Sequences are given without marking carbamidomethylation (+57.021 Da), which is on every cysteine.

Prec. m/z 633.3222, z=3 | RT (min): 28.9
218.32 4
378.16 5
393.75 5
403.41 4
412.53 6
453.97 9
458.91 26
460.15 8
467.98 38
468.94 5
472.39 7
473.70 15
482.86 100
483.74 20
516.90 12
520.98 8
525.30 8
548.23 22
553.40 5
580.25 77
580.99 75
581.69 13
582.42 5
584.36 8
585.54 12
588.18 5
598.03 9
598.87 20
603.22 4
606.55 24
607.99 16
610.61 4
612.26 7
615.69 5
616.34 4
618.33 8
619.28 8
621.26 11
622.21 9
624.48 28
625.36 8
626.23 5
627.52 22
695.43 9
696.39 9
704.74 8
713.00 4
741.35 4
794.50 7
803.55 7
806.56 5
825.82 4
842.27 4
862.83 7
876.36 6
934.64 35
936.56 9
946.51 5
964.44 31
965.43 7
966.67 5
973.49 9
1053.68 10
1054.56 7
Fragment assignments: {"y3 +VER": 403.41, "y8": 964.44, "y8++": 482.86, "y9++ +M": 548.23, "y10++ +T": 598.87, "b7": 803.55, "b8 +M": 934.64, "b8++": 467.98, "b10++ +PE": 580.99, "b12++ +TM[+15.9949]": 704.74, "y5-H2O": 619.28, "y8-H2O++": 473.70, "b8-H2O++": 458.91, "parent-H2O+++": 627.52, "y8 isotope": 965.43}
Candidates:
1. GYRVILTMPETM[+15.9949]SVER - fairly high, 90%
Chemical formula: C81H136N22O26S2
Mass error: +0.5 ppm
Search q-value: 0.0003
Precursor neutral mass: 1896.945 Da
Residues whose order the peaks leave open: G1-L6, P9-E10, T11-M12, V14-R16

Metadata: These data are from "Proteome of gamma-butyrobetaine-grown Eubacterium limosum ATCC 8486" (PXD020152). organism=Eubacterium limosum. Sample details: strain: ATCC 8486; genome: CP019962.1; material: cells; treatment: gamma-butyrobetaine as growth substrate; dose: 50 mM; medium: defined anaerobic low salt medium. Peptides were generated by digestion with trypsin. Instrument for these spectra: Orbitrap Fusion. MS2 resolution: low (0.5 m/z tolerance).